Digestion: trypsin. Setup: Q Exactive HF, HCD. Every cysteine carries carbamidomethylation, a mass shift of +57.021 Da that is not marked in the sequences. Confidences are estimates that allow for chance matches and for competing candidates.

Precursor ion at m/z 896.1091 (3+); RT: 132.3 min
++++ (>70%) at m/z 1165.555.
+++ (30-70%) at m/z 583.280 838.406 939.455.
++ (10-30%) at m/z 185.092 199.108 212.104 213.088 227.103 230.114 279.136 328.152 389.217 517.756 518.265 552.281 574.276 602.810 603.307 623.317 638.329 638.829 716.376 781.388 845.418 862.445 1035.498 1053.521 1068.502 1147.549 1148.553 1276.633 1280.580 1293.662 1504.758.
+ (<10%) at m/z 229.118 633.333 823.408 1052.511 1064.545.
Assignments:
389.22,y3 +NQK
552.28,y4 +Y
623.32,y5 +A
781.39,y7 +GT
838.41,y8 +G
939.46,y9 +T
1068.50,y10 +E
1165.56,y11 +P
583.28,y11(2+)
1280.58,y12 +D
230.11,b2 +QT
862.45,b8
1052.51,b9 +W[+3.9949]
1293.66,b12 +IGA
1147.55,y11-H2O
574.28,y11-H2O(2+)
1053.52,y20-H2O(2+)
212.10,b2-H2O
213.09,b2-NH3
716.38,b7-NH3
845.42,b8-NH3
1035.50,b9-NH3
517.76,b9-H2O(2+)
602.81,b11-H2O(2+)
603.31,b11-NH3(2+)
1276.63,b12-NH3
638.33,b12-H2O(2+)
1504.76,b14-NH3
199.11,TP internal
227.10,PE internal
229.12,ID internal
328.15,PET internal
633.33,PVHGLE internal
638.83,b12-H2O(2+) 13C
Interpretation: QTPVHGLEW[+3.9949]IGAIDPETGGTAYNQK 90%
Modifications: oxidation to kynurenine on W9
Calculated monoisotopic mass: 2685.3035 Da
Cleavages seen: 13 of 24
Neutral mass: 2685.305 Da
Residues whose order the peaks leave open: Q1-T2, P3-E8, I10-A12, G19-T20, N23-K25